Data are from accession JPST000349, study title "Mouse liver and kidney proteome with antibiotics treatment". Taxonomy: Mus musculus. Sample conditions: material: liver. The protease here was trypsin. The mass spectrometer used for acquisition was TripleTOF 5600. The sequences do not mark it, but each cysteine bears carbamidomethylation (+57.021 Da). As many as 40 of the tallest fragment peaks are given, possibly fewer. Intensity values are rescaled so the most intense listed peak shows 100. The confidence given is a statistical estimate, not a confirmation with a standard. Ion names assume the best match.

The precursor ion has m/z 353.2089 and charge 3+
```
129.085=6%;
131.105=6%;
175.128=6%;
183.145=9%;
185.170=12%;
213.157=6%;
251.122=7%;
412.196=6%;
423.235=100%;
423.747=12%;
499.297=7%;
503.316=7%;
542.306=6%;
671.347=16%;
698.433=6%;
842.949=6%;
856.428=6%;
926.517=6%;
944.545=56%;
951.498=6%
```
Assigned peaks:
423.24	y(7)++
944.55	y(8) +V
213.16	b(2) +LV
499.30	b(5) +SAQ
542.31	y(4)-NH3
926.52	y(8)-H2O
Best candidate: LVSAQIRDR - 85%; alternatively none of these - 15%
Modified residues: none
Elemental formula: C44H80N16O14
Calculated mass: 1056.6040 Da
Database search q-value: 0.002
Protein's organism: Mus musculus
Measured neutral mass: 1056.605 Da